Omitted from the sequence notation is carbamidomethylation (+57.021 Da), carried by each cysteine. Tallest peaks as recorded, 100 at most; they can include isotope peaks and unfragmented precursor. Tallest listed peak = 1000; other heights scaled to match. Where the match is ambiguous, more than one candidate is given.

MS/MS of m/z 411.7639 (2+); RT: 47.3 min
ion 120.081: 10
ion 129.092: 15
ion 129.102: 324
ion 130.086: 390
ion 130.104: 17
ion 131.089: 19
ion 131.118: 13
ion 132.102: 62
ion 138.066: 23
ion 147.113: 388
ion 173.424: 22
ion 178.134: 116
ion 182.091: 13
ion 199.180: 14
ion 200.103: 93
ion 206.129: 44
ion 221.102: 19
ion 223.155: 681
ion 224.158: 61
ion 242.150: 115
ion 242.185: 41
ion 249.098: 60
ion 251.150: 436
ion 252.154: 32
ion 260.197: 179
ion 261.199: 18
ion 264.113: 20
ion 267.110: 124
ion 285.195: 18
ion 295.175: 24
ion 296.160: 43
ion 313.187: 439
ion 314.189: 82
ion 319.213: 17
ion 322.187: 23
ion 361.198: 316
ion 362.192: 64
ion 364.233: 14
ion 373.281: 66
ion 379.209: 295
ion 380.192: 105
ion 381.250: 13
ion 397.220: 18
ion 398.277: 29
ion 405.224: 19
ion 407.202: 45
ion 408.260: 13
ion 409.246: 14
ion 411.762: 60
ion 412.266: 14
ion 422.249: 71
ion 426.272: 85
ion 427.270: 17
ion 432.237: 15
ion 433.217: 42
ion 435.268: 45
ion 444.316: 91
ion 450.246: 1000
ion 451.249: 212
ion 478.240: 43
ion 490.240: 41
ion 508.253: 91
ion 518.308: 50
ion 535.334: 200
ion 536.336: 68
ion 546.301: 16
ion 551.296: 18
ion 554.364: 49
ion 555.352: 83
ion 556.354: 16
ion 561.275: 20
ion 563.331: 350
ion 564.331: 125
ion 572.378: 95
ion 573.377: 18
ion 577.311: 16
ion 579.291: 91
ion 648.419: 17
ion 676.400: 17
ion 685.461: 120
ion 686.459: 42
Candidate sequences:
1. HIQALLK, firm, 99%
PTMs: none
Molecular formula: C38H67N11O9
Monoisotopic mass: 821.5123 Da
Mass error: +1.1 ppm
Matched intensity: 81%
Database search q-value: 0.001
Organism: Homo sapiens
Measured neutral mass: 821.513 Da
Peptide ends: one end was not made by the enzyme
Order not shown by the fragments: none
Marked peaks:
| m/z | ion |
|---|---|
| 450.246 | b4+ |
| 223.155 | a2+ |
| 313.187 | int IQA |
| 251.150 | b2+ |
| 130.086 | y1-NH3+ |
| 147.113 | y1+ |
| 563.331 | b5+ |
| 129.102 | y1-H2O+ |
| 361.198 | b3-H2O+ |
| 379.209 | b3+ |
| 451.249 | b4+ 13C |
| 535.334 | a5+ |
| 260.197 | y2+ |
| 564.331 | b5+ 13C |
| 685.461 | y6+ |
| 242.150 | int IQ |
| 572.378 | y5+ |
| 200.103 | int QA |
| 444.316 | y4+ |
| 426.272 | int IQAL |
| 555.352 | y5-NH3+ |
| 314.189 | int IQA 13C |
| 422.249 | a4+ |
| 536.336 | a5+ 13C |
| 373.281 | y3+ |
| 224.158 | a2+ 13C |
| 411.762 | precursor++ |
| 433.217 | b4-NH3+ |
| 686.459 | y6+ 13C |
| 242.185 | y2-H2O+ |
| 252.154 | b2+ 13C |
| 131.089 | y1-NH3+ 13C |
| 573.377 | y5+ 13C |
| 261.199 | y2+ 13C |
| 130.104 | y1-H2O+ 13C |
| 556.354 | y5-NH3+ 13C |
| 546.301 | b5-NH3+ |
| 432.237 | b4-H2O+ |
| 412.266 | precursor++ 13C |

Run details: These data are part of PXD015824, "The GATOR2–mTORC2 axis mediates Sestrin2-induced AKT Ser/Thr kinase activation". The biological source of the sample is Homo sapiens. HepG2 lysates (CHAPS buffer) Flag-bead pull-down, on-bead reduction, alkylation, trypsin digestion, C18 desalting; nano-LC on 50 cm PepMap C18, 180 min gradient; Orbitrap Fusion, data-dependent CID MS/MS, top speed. Conditions of this sample: strain: HepG2; material: cell lysate; extract: anti-Flag pull-down; time: 24 h after adenovirus. Digestion was done with trypsin. The measurements used Orbitrap Fusion as the mass spectrometer and HCD for fragmentation.